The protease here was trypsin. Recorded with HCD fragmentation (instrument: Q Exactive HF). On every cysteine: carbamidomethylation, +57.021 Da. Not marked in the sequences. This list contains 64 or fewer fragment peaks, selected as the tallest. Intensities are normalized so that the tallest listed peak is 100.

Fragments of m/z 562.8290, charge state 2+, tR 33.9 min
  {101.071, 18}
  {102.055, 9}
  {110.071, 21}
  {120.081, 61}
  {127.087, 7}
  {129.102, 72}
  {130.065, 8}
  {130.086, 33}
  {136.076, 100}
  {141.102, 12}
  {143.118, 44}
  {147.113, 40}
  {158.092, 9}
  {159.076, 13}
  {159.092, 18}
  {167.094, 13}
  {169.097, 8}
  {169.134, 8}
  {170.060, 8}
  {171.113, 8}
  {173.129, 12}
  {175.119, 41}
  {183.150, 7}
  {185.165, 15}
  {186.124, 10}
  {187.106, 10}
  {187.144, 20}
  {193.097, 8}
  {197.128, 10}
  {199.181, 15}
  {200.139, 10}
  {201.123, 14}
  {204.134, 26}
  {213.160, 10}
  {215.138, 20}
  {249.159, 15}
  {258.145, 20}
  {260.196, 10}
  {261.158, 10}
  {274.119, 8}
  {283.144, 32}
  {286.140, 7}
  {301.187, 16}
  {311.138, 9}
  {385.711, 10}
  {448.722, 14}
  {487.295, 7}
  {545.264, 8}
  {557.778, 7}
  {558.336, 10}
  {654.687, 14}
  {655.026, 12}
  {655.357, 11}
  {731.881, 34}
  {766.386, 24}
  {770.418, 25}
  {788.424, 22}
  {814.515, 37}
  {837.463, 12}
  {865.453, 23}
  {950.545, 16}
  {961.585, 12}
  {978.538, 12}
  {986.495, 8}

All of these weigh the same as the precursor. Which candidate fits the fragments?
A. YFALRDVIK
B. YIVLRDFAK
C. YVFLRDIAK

A

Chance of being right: 0.95
Fragment ions:
Imm-F	120.081
y1-18	129.102
y1-17	130.086
Imm-Y	136.076
y1	147.113
y2	260.196
a2	283.144
b2	311.138
b6	766.386
y7	814.515
a7	837.463
b7	865.453
a8	950.545
y8	961.585
b8	978.538